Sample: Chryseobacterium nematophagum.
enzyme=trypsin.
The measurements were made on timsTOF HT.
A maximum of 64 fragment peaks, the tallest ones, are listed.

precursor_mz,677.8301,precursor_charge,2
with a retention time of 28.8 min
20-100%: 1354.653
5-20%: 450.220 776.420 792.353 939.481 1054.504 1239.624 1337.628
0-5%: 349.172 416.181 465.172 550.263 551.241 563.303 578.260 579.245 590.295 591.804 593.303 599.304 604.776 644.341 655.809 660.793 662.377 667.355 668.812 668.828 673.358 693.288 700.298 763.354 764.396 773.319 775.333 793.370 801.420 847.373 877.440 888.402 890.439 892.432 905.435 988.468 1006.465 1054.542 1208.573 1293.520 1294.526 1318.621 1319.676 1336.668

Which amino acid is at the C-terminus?
Lysine [K].

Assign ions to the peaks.
349.172 y3, 416.181 b4, 450.220 y4, 563.303 y5, 579.245 b5, 591.804 y10++, 604.776 b11++, 662.377 y6, 668.828 precursor-H2O++, 693.288 b6, 775.333 b7-NH3, 776.420 y7, 792.353 b7, 877.440 a8, 888.402 b8-NH3, 905.435 b8, 939.481 y8, 988.468 b9-H2O, 1054.504 y9, 1239.624 y11, 1354.653 precursor

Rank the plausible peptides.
{"DGKDYNVLTSDK": "99%"}

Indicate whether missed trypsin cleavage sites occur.
n = 1; after K3.

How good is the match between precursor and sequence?
The calculated m/z comes out at 677.8279, for an error of +3.3 ppm.

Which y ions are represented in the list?
y3, y4, y5, y6, y7, y8, y9, y10 and y11.